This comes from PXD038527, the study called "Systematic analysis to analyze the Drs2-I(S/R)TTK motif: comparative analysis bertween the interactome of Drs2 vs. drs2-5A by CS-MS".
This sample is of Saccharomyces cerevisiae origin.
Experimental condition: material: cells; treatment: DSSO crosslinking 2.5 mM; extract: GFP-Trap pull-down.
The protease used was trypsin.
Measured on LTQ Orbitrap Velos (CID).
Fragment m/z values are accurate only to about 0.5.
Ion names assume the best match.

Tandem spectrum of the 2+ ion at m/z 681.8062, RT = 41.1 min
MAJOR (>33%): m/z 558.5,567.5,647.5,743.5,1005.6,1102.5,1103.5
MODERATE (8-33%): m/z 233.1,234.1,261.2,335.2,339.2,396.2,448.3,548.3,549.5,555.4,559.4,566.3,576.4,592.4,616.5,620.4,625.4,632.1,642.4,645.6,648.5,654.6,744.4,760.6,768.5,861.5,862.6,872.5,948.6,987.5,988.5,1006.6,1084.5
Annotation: 1102.5 = y10, 743.5 = y7, 1103.5 = y10 isotope, 642.4 = y6, 987.5 = y9, 872.5 = y8, 233.1 = a2, 625.4 = y11^2+ or y6-17, 616.5 = y11-18^2+, 555.4 = y5, 261.2 = b2, 620.4 = b5, 744.4 = y7 isotope, 988.5 = y9 isotope, 1084.5 = y10-18, 592.4 = a5
Assignment: LFDDETSSSSFK
Match probability: 99%
Elemental formula: C59H87N13O24 | Monoisotopic mass: 1361.5987 Da | Precursor mass error: -0.6 ppm | Share of listed intensity explained: 46% | Protein: Flavin carrier protein 2 (FLC2, P39719) | Residues: 682-693